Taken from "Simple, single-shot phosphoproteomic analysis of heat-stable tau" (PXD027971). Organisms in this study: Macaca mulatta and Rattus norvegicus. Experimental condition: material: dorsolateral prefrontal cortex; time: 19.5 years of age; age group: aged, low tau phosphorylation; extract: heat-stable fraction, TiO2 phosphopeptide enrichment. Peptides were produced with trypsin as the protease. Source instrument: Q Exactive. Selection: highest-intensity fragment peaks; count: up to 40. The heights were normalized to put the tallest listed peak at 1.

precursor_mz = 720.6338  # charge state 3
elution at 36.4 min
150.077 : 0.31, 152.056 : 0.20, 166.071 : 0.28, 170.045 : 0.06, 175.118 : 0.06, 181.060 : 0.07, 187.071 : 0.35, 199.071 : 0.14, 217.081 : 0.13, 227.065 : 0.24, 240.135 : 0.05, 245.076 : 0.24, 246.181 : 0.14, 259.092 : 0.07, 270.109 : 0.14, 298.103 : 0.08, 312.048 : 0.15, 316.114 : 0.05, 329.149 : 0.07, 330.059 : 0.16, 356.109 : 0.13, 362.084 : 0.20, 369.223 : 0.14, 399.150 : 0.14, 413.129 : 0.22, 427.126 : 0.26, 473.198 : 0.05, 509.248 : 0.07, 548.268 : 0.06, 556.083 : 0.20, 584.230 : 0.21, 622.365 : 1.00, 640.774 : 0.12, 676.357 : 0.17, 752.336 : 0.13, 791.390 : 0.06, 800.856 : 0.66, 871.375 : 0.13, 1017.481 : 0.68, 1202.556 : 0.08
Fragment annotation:
m/z 548.27: y5+
m/z 676.36: y6+ +K
m/z 791.39: y7+ +D
m/z 1017.48: y9+ +PE
m/z 509.25: y9++
m/z 1202.56: y11+ +GQ
m/z 752.34: y14++ +GDE
m/z 800.86: y15++ +P
m/z 245.08: b2+ +ED
m/z 227.07: b2-H2O+
m/z 356.11: b3-H2O+
m/z 413.13: b4-H2O+
m/z 217.08: a2+
m/z 270.11: internal PGD
m/z 298.10: internal EGE-H2O
m/z 316.11: internal EGE
m/z 399.15: internal EPGD
m/z 584.23: internal PGDEGQ
Putative IDs:
1. EDEGEPGDEGQPEDKGSQEK 0.90
Mods: none; Chemical formula: C85H130N24O42; Mass error: +1.0 ppm; Intensity explained: 45%; Cleavages seen: 8 of 19; Protein: Transcription elongation factor A like 6 (TCEAL6, F6V1R2); Precursor neutral mass: 2158.880 Da